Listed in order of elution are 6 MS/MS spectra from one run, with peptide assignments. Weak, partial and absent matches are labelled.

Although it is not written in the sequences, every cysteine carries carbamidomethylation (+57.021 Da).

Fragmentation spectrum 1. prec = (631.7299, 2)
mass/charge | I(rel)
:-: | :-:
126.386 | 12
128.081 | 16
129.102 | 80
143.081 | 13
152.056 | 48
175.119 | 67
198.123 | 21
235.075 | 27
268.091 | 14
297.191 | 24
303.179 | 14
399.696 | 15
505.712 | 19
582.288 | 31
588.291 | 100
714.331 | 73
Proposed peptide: M[+15.9949]SDTGS[+79.9663]PGMQR
Posterior probability: 0.95
Peak annotations:
mz,ion
175.12,y1
235.08,b2
303.18,y2
588.29,y5
714.33,y7-H3PO4

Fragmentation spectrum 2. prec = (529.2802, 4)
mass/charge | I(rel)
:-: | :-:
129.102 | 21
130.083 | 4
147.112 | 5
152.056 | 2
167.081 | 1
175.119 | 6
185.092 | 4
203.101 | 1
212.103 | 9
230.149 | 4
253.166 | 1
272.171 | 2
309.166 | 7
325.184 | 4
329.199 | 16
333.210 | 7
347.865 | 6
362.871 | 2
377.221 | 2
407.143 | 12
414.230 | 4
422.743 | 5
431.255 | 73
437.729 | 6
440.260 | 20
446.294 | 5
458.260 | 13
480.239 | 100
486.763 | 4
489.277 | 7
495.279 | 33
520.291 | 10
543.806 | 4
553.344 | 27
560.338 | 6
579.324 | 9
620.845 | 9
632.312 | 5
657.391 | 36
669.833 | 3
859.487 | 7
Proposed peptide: KTKPPRPDS[+79.9663]PATTPNISVK
Posterior probability: 0.98
Peak annotations:
mz,ion
129.10,y1-H2O
147.11,y1
230.15,b2
325.18,PNI internal
329.20,y6 2+
333.21,y3
414.23,NISV internal
446.29,y4
495.28,b9-H3PO4 2+
543.81,b10-H3PO4 2+
560.34,y5
579.32,b11-H3PO4 2+
657.39,y6
669.83,b12-H2O 2+
859.49,y8

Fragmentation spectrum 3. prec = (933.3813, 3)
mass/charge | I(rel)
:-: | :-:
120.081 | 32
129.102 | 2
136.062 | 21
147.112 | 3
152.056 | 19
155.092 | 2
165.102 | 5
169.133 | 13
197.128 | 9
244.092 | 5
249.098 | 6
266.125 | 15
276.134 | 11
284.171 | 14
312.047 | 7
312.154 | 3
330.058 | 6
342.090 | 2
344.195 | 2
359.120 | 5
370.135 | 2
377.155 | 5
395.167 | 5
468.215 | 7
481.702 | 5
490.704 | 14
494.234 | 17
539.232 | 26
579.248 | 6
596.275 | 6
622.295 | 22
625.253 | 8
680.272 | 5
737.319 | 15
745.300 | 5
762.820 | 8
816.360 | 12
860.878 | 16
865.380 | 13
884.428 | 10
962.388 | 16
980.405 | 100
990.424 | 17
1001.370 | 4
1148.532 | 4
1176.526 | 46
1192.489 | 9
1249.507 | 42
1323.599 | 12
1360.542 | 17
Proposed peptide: HQEVQDQDPVFQGSDSSGYQS[+79.9663]DHK
Posterior probability: 0.98
Peak annotations:
mz,ion
120.08,F immonium
129.10,y1-H2O
147.11,y1
169.13,PV-CO internal
197.13,PV internal
244.09,QD internal
249.10,b2-NH3
266.13,b2
276.13,FQ internal
284.17,y2
312.15,DPV internal
344.20,PVF internal
359.12,DQD internal
377.16,b3-H2O
395.17,b3
468.22,y4-H3PO4
481.70,b8-H2O 2+
490.70,b8 2+
494.23,b4
539.23,b9 2+
596.28,y5-H3PO4
622.30,b5
625.25,y12-H3PO4 2+
737.32,b6
762.82,y14-H3PO4 2+
816.36,y7-H3PO4
860.88,y16-H3PO4 2+
865.38,b7
962.39,b8-H2O
980.41,b8
990.42,y9-H3PO4
1001.37,y8
1148.53,a10
1176.53,b10
1192.49,y11-H3PO4
1249.51,y12-H3PO4
1323.60,b11

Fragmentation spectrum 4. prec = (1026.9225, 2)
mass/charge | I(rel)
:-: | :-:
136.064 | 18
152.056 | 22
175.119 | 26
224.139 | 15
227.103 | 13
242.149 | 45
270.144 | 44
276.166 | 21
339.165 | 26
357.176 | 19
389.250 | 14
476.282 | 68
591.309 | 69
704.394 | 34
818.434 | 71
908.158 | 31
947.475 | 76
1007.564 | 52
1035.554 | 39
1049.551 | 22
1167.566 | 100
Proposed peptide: SSLS[+79.9663]SNDDGYENIDSLTR
Posterior probability: 0.35
Other possibilities: SS[+79.9663]LSSNDDGYENIDSLTR [0.35]; SSLSS[+79.9663]NDDGYENIDSLTR [0.20]; S[+79.9663]SLSSNDDGYENIDSLTR [0.10]
Peak annotations for the first candidate:
mz,ion
175.12,y1
270.14,b3-H2O
276.17,y2
357.18,b4-H3PO4
389.25,y3
476.28,y4
591.31,y5
704.39,y6
818.43,y7
947.48,y8
1167.57,y10

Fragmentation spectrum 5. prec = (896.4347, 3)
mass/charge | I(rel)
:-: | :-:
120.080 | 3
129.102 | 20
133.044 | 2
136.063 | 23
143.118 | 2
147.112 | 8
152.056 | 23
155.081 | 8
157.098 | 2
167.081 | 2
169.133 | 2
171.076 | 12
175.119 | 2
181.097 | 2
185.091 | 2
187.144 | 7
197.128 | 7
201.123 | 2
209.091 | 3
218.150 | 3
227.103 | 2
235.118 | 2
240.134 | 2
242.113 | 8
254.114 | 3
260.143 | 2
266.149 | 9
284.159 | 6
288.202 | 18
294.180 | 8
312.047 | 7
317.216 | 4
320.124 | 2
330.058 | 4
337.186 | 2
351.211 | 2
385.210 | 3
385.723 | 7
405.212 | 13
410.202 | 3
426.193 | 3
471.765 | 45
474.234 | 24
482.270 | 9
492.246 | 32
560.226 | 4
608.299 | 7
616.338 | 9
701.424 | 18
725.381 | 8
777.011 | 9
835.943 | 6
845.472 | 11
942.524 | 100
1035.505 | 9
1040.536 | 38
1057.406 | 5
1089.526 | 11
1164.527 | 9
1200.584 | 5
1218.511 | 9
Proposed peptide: [-17.0265]-QPLTSPGSVS[+79.9663]PSRDSSVPGSPSSIVAK
Posterior probability: 0.65
Other possibilities: [-17.0265]-QPLTSPGS[+79.9663]VSPSRDSSVPGSPSSIVAK [0.15]
Peak annotations for the first candidate:
mz,ion
129.10,y1-H2O
147.11,y1
155.08,PG internal
157.10,SP-CO internal
167.08,SP-H2O internal
169.13,VP-CO internal
181.10,a2
185.09,SP internal
197.13,VP internal
201.12,y2-NH3
209.09,b2
218.15,y2
242.11,SPG internal
266.15,SVP-H2O internal
284.16,SVP internal
294.18,a3
317.22,y3
351.21,y7 2+
385.21,PSSI internal
385.72,y8-H2O 2+
405.21,b4-H2O
471.77,y10 2+
492.25,b5-H2O
701.42,y7
835.94,y17 2+
845.47,y9
942.52,y10
1040.54,y22-H3PO4 2+
1089.53,y22 2+

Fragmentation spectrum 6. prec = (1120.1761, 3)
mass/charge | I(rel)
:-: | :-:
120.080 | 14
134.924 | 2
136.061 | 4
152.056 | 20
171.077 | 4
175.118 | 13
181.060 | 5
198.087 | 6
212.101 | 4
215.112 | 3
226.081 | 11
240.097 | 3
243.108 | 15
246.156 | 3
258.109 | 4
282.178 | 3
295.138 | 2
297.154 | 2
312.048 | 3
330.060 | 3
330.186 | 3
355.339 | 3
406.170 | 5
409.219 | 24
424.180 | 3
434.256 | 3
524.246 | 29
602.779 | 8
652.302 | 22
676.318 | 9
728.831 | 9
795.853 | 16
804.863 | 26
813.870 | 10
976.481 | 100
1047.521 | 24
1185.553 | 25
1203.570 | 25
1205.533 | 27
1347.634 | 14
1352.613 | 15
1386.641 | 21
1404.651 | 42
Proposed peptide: QNPTVGSHCAGLFSTSVLGGSSS[+79.9663]APNLQDYAR
Posterior probability: 0.40
Other possibilities: QNPTVGSHCAGLFSTSVLGGSS[+79.9663]SAPNLQDYAR [0.35]; QNPTVGSHCAGLFSTSVLGGS[+79.9663]SSAPNLQDYAR [0.15]
Peak annotations for the first candidate:
mz,ion
120.08,F immonium
175.12,y1
212.10,NP internal
215.11,a2
226.08,b2-NH3
243.11,b2
246.16,y2
409.22,y3
424.18,b4-NH3
524.25,y4
602.78,b12-H2O 2+
652.30,y5
676.32,b13-H2O 2+
728.83,b14 2+
813.87,b16-H2O 2+
976.48,y8
1047.52,y9
1203.57,y11-H3PO4
1205.53,b12-NH3
1347.63,y13-H3PO4
1352.61,b13-NH3
1404.65,y14-H3PO4

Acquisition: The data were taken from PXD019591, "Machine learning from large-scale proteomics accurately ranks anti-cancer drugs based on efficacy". Sample: Homo sapiens. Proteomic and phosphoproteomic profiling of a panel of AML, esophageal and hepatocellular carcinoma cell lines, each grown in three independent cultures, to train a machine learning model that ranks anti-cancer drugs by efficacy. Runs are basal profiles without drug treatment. Conditions of this sample: material: cancer cell line. Peptides were produced with trypsin as the protease. Mass spectrometer: Q Exactive Plus.